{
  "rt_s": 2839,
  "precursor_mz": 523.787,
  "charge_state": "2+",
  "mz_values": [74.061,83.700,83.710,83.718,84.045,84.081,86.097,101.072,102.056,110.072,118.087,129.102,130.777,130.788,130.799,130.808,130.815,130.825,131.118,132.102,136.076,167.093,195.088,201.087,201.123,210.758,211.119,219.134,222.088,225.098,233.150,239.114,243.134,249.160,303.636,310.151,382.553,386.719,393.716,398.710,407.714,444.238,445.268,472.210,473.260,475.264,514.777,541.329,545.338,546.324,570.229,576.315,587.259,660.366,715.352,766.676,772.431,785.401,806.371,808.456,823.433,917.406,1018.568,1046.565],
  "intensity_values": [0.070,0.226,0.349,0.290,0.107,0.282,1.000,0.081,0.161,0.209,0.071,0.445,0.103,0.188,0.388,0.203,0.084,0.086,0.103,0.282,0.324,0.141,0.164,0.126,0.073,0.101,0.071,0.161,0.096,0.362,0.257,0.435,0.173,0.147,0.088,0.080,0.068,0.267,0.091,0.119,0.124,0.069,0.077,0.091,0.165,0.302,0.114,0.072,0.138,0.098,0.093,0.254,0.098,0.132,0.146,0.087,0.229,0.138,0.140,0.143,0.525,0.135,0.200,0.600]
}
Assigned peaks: 132.102 -> y1+, 233.150 -> y2+, 808.456 -> y7+, 473.260 -> y8++, 239.114 -> b2+, 310.151 -> b3+, 587.259 -> b5+, 715.352 -> b6+, 407.714 -> b7++, 570.229 -> b5-NH3+, 398.710 -> b7-H2O++, 74.061 -> a1+, 211.119 -> a2+, 514.777 -> prec-H2O++, 1046.565 -> prec+, 84.081 -> imm(K-NH3), 86.097 -> imm(L/I), 110.072 -> imm(H), 136.076 -> imm(Y)
Match: THANYKVTL (high, 99%)
Modified residues: none
Chemical formula: C47H75N13O14
Calculated monoisotopic mass: 1045.5556 Da
Matched intensity: 38%
Bonds covered: 7 of 8
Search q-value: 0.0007
From protein: Huntingtin (HTT, P42858)
Location: 1246-1254
Neutral mass: 1045.559 Da
Stretches of unproven order: N4-Y5

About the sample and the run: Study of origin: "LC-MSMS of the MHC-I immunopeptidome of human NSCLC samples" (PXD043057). This sample is of Homo sapiens origin. Conditions of this sample: material: lung tumor tissue; clinical group: non-small cell lung carcinoma; extract: MHC class I immunoprecipitation (W6/32), eluted peptides. No protease digestion was performed before the peptides were measured. Data acquired on orbitrap.